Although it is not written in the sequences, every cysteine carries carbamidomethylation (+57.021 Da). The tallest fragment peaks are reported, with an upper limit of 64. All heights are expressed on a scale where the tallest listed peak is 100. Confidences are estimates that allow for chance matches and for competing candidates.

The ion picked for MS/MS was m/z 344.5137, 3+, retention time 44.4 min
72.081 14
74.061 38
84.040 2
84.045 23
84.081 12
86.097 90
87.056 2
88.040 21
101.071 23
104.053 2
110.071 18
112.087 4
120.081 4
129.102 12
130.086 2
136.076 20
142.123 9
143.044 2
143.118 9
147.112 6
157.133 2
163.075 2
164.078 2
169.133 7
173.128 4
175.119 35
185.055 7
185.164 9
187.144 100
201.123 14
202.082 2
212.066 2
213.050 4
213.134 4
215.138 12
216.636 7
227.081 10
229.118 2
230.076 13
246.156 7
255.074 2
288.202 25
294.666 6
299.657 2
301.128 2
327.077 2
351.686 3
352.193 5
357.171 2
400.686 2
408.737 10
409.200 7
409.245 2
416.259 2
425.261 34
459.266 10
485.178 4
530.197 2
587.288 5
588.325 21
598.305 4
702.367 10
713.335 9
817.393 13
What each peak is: a2 = 187.14, imm L/I = 86.10, a1 = 74.06, y1 = 175.12, y3 = 425.26, y2 = 288.20, y4 = 588.33, imm D = 88.04, imm Y = 136.08, imm H = 110.07, ID-28 internal = 201.12, DN internal = 230.08, y6 = 817.39, b2 = 215.14, y5 = 702.37, y6^2+ = 409.20, y4^2+ = 294.67, imm R-17 = 112.09, y3^2+ = 213.13, y5^2+ = 351.69, DN-28 internal = 202.08, imm N = 87.06, ID internal = 229.12, y6-17^2+ = 400.69, YH internal = 301.13, DNYH internal = 530.20
Proposed sequence: TIDNYHLR (very strong)
Modified residues: none | Calculated mass: 1030.5196 Da | Mass error: -0.3 ppm | Matched intensity: 68% | Taxon: Plasmodium berghei | Residues whose order the peaks leave open: T1-I2

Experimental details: Digested with trypsin. MS used: Q Exactive Plus.